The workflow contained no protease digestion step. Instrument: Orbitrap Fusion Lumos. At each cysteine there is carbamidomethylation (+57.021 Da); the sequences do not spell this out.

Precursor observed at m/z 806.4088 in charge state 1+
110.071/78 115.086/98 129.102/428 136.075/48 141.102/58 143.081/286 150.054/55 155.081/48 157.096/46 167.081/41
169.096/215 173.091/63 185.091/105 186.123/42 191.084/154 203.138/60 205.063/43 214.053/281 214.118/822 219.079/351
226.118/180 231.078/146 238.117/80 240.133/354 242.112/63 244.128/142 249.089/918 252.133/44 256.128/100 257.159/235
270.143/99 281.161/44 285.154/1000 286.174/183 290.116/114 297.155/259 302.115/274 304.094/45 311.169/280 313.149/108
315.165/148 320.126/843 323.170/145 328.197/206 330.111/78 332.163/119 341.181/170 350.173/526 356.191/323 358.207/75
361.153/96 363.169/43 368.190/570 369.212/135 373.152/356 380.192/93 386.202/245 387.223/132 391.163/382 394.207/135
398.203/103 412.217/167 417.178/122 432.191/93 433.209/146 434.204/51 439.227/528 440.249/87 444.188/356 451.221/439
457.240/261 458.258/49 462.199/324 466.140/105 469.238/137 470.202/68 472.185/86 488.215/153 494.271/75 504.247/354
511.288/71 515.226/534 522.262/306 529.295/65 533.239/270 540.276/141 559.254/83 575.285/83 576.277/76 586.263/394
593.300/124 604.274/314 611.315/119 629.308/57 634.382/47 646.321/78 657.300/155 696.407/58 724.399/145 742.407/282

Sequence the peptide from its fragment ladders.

Precursor: m/z 806.4088; charge: 1+; neutral mass: 805.402 Da.

y ladder as read from the C-terminus, with water plus a proton (19.018) as the base:
y2 203.138: +184.120 = a gap (could be A + L/I, in either order)
y3 350.173: +147.035 = M(+15.99)
y4 451.221: +101.048 = T
y5 522.262: +71.041 = A
y6 593.300: +71.038 = A
Beyond the last y ion, up to the whole peptide (MH+): 213.11 = a gap (could be G + R, or N + V, in either order)

In the b series, reading runs from the N-terminus and begins at a proton (1.007):
b2 143.081: +142.074 = a mass that would fit A + A
b3 214.118: +71.037 = A
b4 285.154: +71.036 = A
b5 356.191: +71.037 = A
b6 457.240: +101.049 = T
b7 604.274: +147.034 = M(+15.99)
The whole peptide (MH+ - H2O) lies 184.12 above the last b ion, matching a gap (could be A + L/I, in either order)

What the steps support is [142.074]AAATM[Oxidation][184.120]; they leave the rest open.

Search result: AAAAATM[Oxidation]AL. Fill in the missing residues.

AA weighs 142.074, for the gap of 142.074.
AL weighs 184.121, for the gap of 184.120.
Calculated mass 805.400 Da; observed 805.402 Da.

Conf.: confident
Annotation: 203.138 (y2) | 350.173 (y3) | 451.221 (y4) | 522.262 (y5) | 593.300 (y6) | 143.081 (b2) | 214.118 (b3) | 285.154 (b4) | 356.191 (b5) | 457.240 (b6) | 604.274 (b7) | 286.174 (y3-CH4SO) | 332.163 (y3-H2O) | 387.223 (y4-CH4SO) | 433.209 (y4-H2O) | 458.258 (y5-CH4SO) | 504.247 (y5-H2O) | 529.295 (y6-CH4SO) | 575.285 (y6-H2O) | 646.321 (y7-H2O) | 439.227 (b6-H2O) | 540.276 (b7-CH4SO) | 586.263 (b7-H2O) | 611.315 (b8-CH4SO) | 657.300 (b8-H2O) | 115.086 (a2) | 186.123 (a3) | 257.159 (a4) | 328.197 (a5) | 576.277 (a7) | 742.407 (precursor-CH4SO) | 226.118 (internal AAT-H2O) | 244.128 (internal AAT) | 302.115 (internal ATM[Oxidation]-H2O) | 315.165 (internal AAAT) | 320.126 (internal ATM[Oxidation]) | 391.163 (internal AATM[Oxidation])